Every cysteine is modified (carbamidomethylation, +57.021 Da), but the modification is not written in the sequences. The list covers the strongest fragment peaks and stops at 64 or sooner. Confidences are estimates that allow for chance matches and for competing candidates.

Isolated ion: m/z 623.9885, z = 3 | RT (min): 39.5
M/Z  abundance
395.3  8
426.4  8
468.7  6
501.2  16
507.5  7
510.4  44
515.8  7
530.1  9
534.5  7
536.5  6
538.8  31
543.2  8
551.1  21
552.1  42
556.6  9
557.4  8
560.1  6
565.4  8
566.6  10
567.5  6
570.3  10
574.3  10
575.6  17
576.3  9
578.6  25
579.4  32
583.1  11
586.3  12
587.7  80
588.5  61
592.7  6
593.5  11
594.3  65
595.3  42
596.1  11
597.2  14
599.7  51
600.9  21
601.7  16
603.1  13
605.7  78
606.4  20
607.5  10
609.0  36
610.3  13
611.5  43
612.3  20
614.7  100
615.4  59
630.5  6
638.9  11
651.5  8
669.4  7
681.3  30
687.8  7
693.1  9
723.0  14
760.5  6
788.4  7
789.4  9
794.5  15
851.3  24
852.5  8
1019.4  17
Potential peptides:
- LEQHSQQPQLSPATSGR[Label:13C(6)] (confidence 80%)
Peaks accounted for: [(594.3, "y6"), (510.4, "y10²⁺"), (538.8, "b9²⁺"), (681.3, "y7"), (851.3, "b7"), (1019.4, "y10"), (794.5, "y8"), (723.0, "b13²⁺"), (586.3, "b10-H2O²⁺ or y16³⁺"), (638.9, "b11²⁺"), (574.3, "y11²⁺"), (576.3, "y6-H2O"), (565.4, "y11-H2O²⁺"), (852.5, "b7 M+1")]

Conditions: Organism(s): Mus musculus. Experimental condition: strain: TtT/GF; material: cultured cells; silac mix: vehicle (light) and TGFβ (heavy); fraction: fraction 15. The enzyme used for digestion was trypsin. Acquisition instrument: LTQ Orbitrap. Fragment m/z values are accurate only to about 0.5.